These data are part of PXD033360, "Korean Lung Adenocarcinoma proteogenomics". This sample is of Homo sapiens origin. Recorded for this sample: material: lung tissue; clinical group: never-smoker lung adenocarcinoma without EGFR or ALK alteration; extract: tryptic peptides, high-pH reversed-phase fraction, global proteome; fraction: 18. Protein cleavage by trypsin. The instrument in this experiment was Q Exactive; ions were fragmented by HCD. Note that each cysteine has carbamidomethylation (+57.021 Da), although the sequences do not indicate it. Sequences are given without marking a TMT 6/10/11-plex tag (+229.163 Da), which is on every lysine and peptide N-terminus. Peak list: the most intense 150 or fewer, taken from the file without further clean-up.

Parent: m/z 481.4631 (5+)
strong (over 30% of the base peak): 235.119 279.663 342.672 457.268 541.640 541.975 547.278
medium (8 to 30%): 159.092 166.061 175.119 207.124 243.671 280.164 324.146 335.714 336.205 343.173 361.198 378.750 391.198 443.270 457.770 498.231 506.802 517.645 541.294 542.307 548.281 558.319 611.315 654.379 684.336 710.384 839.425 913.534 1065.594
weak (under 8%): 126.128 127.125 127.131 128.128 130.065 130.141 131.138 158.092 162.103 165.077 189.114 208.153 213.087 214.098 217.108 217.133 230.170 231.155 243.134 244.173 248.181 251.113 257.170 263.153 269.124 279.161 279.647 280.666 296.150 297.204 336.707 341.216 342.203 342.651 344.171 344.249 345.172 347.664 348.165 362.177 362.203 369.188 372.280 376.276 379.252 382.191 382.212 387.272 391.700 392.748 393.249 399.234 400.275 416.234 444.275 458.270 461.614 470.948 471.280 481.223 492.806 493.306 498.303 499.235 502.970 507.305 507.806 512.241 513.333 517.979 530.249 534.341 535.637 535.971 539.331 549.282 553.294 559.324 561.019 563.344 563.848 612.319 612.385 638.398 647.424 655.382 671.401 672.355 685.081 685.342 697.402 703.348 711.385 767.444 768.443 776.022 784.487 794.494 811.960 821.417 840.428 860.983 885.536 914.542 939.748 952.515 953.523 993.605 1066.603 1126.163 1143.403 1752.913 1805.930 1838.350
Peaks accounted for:
- 175.119: y1
- 361.198: y2
- 547.278: y3
- 684.336: y4
- 342.672: y4 2+
- 391.198: y5 2+
- 558.319: b3
- 279.663: b3 2+
- 671.401: b4
- 336.205: b4 2+
- 784.487: b5
- 392.748: b5 2+
- 913.534: b6
- 457.268: b6 2+
- 506.802: b7 2+
- 563.344: b8 2+
- 470.948: b10 3+
- 811.960: b12 2+
- 541.640: b12 3+
- 158.092: y1-NH3
- 344.171: y2-NH3
- 530.249: y3-NH3
- 541.294: b3-NH3
- 654.379: b4-NH3
- 697.402: b10-NH3 2+
- 885.536: a6
- 207.124: internal PH-CO
- 213.087: internal PD
- 235.119: internal PH
- 243.134: internal IE
- 296.150: internal HW-CO
- 324.146: internal HW
- 342.203: internal DII
- 369.188: internal RPD
- 399.234: internal LER
- 498.231: internal ERPD
- 498.303: internal VLER
- 159.092: immonium W
- 230.170: cleaved tag
- 126.128: reporter
- 127.125: reporter
- 127.131: reporter
- 128.128: reporter
- 130.141: reporter
- 131.138: reporter
- 280.164: b3 2+ 13C
- 280.666: b3 2+ 13C2
- 336.707: b4 2+ 13C
- 343.173: y4 2+ 13C
- 345.172: y2-NH3 13C
- 362.203: y2 13C
- 391.700: y5 2+ 13C
- 393.249: b5 2+ 13C
- 457.770: b6 2+ 13C
- 458.270: b6 2+ 13C2
- 471.280: b10 3+ 13C
- 499.235: internal ERPD 13C
- 507.305: b7 2+ 13C
- 507.806: b7 2+ 13C2
- 541.975: b12 3+ 13C
- 542.307: b12 3+ 13C2
- 548.281: y3 13C
- 549.282: y3 13C2
- 559.324: b3 13C
- 563.848: b8 2+ 13C
- 655.382: b4-NH3 13C
- 685.342: y4 13C
- 914.542: b6 13C
Proposed peptides: {"RGDIIEVLERPDPHWWR": "99%"}
PTMs: only the fixed ones
Elemental formula: C107[13C]4H168N31[15N]O28
Theoretical neutral mass: 2402.2810 Da
Precursor mass error: -0.8 ppm
Matched intensity: 72%
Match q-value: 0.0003
From protein: GRB2-related adapter protein (GRAP, Q13588)
Protein positions: 181-197
Residues whose order the peaks leave open: R1-D3, E9-R10, P11-D12